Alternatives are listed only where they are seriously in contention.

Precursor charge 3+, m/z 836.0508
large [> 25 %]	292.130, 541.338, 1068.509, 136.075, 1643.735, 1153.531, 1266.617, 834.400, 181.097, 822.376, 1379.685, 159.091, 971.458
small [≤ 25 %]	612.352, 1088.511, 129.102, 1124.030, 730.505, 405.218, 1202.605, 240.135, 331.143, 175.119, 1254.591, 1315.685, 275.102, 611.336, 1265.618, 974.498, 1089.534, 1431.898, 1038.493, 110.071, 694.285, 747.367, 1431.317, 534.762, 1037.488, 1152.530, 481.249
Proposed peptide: VC[+57.0215]AAFDAKPYEWPHSAEEAATR
Confidence in the match: 90%
Mods: carbamidomethylation on C2
Elemental formula: C111H160N30O35S
Monoisotopic mass: 2505.1383 Da
Precursor mass error: -3.1 ppm
Backbone bonds with an ion: 9 of 21
From protein: V-type proton ATPase subunit a (TGME49_232830, A0A125YQ93)
Location: 282-303
Taxon: Toxoplasma gondii
Order not fixed by the main ion series: V1-C2, A4-K8, P9-E11, A16-T21
Peak annotations:
1068.509,y10
136.075,Imm-Y
1643.735,y14
834.400,y8
822.376,y14++
159.091,Imm-W
971.458,y9
1088.511,y19++
1124.030,y20++
331.143,b3
175.119,y1
1254.591,y11
110.071,Imm-H
747.367,y7
534.762,y10++

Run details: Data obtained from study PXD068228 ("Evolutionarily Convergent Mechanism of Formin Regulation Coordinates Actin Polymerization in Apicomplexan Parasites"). The sample originates from Toxoplasma gondii ME49. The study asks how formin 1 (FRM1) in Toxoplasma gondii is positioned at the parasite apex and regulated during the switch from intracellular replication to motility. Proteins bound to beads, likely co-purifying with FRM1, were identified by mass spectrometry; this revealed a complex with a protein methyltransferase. Conditions of this sample: strain: ME49; extract: in-gel tryptic digest. The digest was prepared with trypsin. MS instrument: Orbitrap Eclipse.